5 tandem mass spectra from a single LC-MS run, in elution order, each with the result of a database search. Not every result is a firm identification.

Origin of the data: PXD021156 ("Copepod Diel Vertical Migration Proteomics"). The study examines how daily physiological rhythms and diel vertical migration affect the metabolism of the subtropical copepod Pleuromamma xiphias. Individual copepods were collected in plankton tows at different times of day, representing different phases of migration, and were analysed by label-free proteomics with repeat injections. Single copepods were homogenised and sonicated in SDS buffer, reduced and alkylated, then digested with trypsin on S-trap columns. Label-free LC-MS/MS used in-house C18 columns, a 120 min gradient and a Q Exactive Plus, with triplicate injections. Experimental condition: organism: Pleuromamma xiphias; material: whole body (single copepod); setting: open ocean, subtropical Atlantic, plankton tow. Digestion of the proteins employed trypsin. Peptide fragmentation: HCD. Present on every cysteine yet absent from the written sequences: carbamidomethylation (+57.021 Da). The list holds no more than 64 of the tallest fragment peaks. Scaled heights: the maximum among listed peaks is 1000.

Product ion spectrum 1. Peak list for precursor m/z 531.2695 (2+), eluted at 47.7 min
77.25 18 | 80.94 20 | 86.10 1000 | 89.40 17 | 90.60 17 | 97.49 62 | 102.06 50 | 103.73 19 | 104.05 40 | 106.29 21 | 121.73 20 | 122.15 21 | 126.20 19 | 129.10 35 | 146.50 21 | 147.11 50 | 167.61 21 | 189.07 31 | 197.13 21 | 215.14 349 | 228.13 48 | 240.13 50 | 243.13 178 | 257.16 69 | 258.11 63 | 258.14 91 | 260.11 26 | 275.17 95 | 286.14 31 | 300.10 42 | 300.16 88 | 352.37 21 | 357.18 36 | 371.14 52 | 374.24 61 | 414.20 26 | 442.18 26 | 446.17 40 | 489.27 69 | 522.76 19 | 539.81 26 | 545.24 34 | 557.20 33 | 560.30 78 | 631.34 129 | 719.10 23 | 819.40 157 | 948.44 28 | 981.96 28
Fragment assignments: 147.11 is y1 +K | 275.17 is y2 +Q | 374.24 is y3 +V | 489.27 is y4 +D | 560.30 is y5 +A | 631.34 is y6 +A | 819.40 is y8 +GM | 948.44 is y9 +E | 243.13 is b2 +IE | 300.16 is b3 +G | 129.10 is y1-H2O | 257.16 is y2-H2O | 258.14 is y2-NH3 | 215.14 is a2 | 522.76 is precursor-NH3^2 | 189.07 is internal GM | 228.13 is internal VQ | 258.11 is internal AAD | 260.11 is internal GMA | 286.14 is internal ADV | 357.18 is internal AADV | 414.20 is internal ADVQ | 86.10 is Imm-L/I | 102.06 is Imm-E | 104.05 is Imm-M
Leading candidate: IEGMAADVQK 99%
Theoretical neutral mass: 1060.5223 Da | Intensity explained: 81% | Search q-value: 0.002

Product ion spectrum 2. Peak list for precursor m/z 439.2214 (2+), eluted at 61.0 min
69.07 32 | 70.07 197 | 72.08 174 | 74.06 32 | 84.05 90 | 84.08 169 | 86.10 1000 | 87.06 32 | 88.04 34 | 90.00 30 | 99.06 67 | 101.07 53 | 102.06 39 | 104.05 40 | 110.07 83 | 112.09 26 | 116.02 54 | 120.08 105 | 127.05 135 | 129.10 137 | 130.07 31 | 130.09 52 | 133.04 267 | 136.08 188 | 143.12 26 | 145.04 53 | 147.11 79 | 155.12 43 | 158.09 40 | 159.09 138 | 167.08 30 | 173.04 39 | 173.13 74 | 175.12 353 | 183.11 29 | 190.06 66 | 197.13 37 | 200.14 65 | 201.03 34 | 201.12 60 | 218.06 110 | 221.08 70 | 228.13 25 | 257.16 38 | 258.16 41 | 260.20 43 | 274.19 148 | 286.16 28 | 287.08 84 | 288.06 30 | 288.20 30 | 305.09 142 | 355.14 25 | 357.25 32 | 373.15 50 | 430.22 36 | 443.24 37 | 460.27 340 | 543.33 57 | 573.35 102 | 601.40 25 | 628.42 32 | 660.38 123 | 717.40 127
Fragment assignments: 175.12 is y1 +R | 274.19 is y2 +V | 460.27 is y3 +W | 573.35 is y4 +I | 660.38 is y5 +S | 717.40 is y6 +G | 218.06 is b2 +CG | 305.09 is b3 +S | 158.09 is y1-NH3 | 257.16 is y2-NH3 | 443.24 is y3-NH3 | 287.08 is b3-H2O | 133.04 is a1 | 190.06 is a2 | 430.22 is precursor-H2O^2 | 173.13 is internal SI-CO | 183.11 is internal SI-H2O | 201.12 is internal SI | 258.16 is internal WV-CO | 286.16 is internal WV | 72.08 is Imm-V | 86.10 is Imm-L/I | 112.09 is Imm-R-NH3 | 159.09 is Imm-W
Leading candidate: CGSIWVR 98%
Theoretical neutral mass: 876.4276 Da | Intensity explained: 60% | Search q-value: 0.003

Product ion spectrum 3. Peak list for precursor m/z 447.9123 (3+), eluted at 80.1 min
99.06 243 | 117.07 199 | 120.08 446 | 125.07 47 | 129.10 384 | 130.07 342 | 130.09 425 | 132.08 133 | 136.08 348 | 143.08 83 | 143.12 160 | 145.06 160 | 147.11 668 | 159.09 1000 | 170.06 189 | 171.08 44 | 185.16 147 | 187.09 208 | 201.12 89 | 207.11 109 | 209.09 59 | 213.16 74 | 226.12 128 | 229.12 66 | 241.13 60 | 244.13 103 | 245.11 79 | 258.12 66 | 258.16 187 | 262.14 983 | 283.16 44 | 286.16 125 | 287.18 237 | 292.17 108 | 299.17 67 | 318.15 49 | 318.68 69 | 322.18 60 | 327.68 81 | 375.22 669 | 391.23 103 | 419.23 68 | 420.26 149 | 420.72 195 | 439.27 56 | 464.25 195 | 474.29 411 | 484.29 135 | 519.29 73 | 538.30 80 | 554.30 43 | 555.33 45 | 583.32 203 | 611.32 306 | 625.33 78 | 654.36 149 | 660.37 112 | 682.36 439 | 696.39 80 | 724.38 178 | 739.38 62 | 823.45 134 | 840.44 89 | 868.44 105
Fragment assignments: 147.11 is y1 +K | 375.22 is y3 +EV | 474.29 is y4 +V | 868.44 is b7 | 129.10 is y1-H2O | 130.09 is y1-NH3 | 286.16 is y5-H2O^2 | 840.44 is a7
Leading candidate: KVM[Oxidation]HLQDVEVK 25%

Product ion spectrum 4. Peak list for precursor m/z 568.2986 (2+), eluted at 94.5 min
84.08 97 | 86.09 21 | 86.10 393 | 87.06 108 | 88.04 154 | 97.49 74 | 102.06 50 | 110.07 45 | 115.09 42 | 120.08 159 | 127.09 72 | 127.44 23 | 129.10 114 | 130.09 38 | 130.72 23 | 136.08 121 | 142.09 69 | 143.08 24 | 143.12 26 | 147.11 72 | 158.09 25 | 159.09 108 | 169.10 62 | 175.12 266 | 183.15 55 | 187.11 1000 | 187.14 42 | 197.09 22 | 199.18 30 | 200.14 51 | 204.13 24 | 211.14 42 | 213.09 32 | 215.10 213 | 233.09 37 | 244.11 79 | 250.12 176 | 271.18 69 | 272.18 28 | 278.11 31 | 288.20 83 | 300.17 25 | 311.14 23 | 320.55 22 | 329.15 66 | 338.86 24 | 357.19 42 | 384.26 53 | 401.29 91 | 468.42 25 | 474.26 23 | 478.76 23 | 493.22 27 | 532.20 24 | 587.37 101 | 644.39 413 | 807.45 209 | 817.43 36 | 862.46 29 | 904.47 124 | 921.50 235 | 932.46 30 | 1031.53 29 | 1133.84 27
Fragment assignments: 175.12 is y1 +R | 288.20 is y2 +L | 401.29 is y3 +L | 587.37 is y4 +W | 644.39 is y5 +G | 807.45 is y6 +Y | 921.50 is y7 +N | 215.10 is b2 +DV | 329.15 is b3 +N | 158.09 is y1-NH3 | 271.18 is y2-NH3 | 384.26 is y3-NH3 | 904.47 is y7-NH3 | 197.09 is b2-H2O | 311.14 is b3-H2O | 532.20 is b5-NH3 | 88.04 is a1 | 187.11 is a2 | 244.11 is internal GW | 250.12 is internal NY-CO | 272.18 is internal WL-CO | 278.11 is internal NY | 300.17 is internal WL | 357.19 is internal GWL | 86.10 is Imm-L/I | 87.06 is Imm-N | 136.08 is Imm-Y | 159.09 is Imm-W
Leading candidate: DVNYGWLLR 50%; else DVNYGWIIR 50%

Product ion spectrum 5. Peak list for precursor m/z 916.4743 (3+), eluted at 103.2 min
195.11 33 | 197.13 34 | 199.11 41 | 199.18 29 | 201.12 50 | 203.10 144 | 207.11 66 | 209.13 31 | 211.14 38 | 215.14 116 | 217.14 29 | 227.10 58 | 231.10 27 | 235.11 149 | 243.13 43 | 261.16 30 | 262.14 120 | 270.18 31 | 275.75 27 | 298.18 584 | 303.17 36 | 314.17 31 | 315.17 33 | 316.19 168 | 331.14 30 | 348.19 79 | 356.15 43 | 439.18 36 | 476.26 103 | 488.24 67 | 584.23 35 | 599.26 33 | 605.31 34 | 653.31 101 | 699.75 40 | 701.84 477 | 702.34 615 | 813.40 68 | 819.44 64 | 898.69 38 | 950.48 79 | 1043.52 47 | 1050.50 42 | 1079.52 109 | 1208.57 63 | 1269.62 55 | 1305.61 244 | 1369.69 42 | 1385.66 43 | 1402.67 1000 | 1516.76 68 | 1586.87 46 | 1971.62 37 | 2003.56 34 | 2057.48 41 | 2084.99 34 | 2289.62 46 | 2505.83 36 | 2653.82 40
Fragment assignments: no assignments
Leading candidate: unknown